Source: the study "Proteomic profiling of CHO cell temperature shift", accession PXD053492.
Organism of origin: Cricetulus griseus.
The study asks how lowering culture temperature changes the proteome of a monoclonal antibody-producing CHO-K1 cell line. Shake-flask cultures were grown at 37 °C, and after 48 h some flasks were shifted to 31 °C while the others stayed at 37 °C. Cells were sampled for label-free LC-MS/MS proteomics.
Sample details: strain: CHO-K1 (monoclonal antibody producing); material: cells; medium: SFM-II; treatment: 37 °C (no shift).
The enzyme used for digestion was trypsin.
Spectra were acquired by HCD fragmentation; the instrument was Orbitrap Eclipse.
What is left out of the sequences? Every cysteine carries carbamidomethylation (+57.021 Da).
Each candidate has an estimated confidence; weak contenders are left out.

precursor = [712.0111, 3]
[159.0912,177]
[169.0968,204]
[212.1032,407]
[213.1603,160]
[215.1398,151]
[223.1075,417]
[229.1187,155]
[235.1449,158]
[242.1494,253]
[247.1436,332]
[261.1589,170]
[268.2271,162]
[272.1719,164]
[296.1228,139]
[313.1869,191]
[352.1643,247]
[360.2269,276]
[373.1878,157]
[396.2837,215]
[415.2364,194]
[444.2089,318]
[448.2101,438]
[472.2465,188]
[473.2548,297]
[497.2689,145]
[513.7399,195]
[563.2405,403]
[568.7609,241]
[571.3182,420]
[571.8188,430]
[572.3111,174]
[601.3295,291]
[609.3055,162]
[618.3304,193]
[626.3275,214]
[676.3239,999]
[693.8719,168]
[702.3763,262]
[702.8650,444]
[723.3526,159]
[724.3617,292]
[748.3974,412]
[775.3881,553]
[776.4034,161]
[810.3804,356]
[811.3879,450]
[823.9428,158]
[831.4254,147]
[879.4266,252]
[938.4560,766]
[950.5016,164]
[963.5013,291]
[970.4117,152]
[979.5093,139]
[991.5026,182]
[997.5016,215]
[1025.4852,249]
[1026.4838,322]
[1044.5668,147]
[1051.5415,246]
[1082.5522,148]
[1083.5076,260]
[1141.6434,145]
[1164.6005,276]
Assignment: SYFENTDILIYVIDSADR
Estimated probability: 90%
Modifications: none; Formula: C96H144N22O33; Theoretical neutral mass: 2133.0266 Da; Bonds covered: 7 of 17; Source protein: ADP-ribosylation factor-like protein 3 (Arl3, G3I757); Protein's organism: Cricetulus griseus; Measured neutral mass: 2133.011 Da
Marked peaks:
- y4, 448.2101
- y5, 563.2405
- y6, 676.3239
- y7, 775.3881
- y8, 938.4560
- y9, 1051.5415
- b8, 970.4117
- b9, 1083.5076
- a2, 223.1075
- internal-NTDI, 444.2089